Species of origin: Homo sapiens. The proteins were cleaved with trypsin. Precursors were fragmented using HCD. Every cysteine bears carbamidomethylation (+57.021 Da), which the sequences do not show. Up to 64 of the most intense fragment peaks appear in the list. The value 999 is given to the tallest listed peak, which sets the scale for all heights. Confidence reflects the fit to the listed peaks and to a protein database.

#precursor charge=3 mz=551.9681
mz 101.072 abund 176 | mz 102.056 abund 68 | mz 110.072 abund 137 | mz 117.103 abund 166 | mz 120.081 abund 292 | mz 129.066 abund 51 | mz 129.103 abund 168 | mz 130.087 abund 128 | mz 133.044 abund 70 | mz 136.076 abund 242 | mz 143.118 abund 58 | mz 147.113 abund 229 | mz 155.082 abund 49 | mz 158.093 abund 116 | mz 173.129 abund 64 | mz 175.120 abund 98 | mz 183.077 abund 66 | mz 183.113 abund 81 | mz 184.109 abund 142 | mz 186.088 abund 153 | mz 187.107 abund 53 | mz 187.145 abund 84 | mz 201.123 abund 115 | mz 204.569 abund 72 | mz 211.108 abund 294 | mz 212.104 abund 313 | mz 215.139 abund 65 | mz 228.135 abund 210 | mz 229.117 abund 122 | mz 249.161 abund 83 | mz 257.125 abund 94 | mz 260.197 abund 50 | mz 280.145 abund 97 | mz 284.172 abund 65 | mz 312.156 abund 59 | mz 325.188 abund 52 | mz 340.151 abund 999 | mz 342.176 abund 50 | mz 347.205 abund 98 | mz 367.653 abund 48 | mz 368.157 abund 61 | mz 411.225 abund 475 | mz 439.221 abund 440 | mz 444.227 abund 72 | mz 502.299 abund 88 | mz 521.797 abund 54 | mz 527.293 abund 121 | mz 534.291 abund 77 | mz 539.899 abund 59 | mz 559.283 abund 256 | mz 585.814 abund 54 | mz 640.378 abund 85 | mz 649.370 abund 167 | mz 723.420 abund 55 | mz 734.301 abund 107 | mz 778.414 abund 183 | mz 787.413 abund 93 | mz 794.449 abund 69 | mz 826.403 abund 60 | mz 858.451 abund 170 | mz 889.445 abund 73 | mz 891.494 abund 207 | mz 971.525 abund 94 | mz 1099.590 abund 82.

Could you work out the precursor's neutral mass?
The expression (m/z − 1.00728) × 3 evaluates to 1652.882 Da.

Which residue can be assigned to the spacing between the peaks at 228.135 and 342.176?
The gap equals 114.041 and corresponds to asparagine (N), which has a residue mass of 114.043.

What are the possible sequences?
VQNAAAGALAM(+15.99)LTAAHK
Reliability: fairly confident
Next best: none

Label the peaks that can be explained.
b2-NH3 211.108, y1 147.113, b2 228.135, b9-H2O 778.414, immonium Q 101.072, y8 858.451, y1-H2O 129.103, immonium H 110.072, y1-NH3 130.087, y5 527.293, internal NAA 257.125, y9 971.525, y7 787.413, y6 640.378, y11 1099.590, y8-CH4SO 794.449, y2 284.172, y7-CH4SO 723.420, y12^2 585.814, y10^2 521.797, b3 342.176

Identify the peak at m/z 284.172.
Ion y2 is the peak at m/z 284.172: the last 2 residues (HK), charge 1+.

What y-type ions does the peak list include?
y1, y2, y5, y6, y7, y8, y9, y10, y11 and y12.

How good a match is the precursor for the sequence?
Calculated m/z 551.9629 implies an error of +9.4 ppm.

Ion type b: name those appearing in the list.
b2 and b3.